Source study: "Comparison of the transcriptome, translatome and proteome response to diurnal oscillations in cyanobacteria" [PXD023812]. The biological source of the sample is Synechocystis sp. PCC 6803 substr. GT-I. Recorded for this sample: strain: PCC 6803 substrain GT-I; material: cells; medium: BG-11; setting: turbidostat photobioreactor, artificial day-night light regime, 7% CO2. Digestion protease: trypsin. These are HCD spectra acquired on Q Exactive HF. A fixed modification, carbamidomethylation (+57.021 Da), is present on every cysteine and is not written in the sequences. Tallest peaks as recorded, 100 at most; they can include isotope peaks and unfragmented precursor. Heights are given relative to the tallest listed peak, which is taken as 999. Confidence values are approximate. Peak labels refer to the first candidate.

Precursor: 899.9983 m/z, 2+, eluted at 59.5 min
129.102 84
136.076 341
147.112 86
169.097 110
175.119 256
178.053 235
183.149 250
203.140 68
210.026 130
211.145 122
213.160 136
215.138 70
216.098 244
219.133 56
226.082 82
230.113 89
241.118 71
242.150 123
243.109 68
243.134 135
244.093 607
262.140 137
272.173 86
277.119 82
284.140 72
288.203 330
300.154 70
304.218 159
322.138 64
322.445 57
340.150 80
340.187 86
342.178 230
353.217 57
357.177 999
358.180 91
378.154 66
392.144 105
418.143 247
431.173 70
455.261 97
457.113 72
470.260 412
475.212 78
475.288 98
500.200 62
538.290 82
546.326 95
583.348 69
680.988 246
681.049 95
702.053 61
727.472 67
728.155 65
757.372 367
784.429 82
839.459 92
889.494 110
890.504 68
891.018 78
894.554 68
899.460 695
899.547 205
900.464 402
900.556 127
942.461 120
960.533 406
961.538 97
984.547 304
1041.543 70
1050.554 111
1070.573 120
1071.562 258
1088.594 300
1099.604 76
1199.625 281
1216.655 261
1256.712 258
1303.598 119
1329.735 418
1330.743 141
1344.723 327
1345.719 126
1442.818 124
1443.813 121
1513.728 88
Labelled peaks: y1 147.11, y4 475.29, y5 546.33, y8 889.49, y9 960.53, y10 1088.59, y11 1216.66, y12 1329.74, y13 1442.82, b2 244.09, b3 357.18, b4 470.26, b5 583.35, b7 839.46, y1-H2O 129.10, y10-H2O 1070.57, y10-NH3 1071.56, y11-NH3 1199.63, b2-H2O 226.08, b3-NH3 340.15, a2 216.10, internal EL-CO 215.14, internal LQ 242.15, internal EL 243.13, b3 13C 358.18, y8 13C 890.50, y9 13C 961.54, y12 13C 1330.74, y13 13C 1443.81
Top candidate: NELLLQQATELATNLK, probability 99%
Modified residues: none
Chemical formula: C78H135N21O27
Calculated monoisotopic mass: 1797.9836 Da
Mass error: -0.9 ppm
Share of listed intensity explained: 42%
Bond coverage: 10 of 15
Protein match: Na(+)/H(+) antiporter NhaS5 (nhaS5, Q55736)
Taxon: Synechocystis sp.
Neutral mass: 1797.982 Da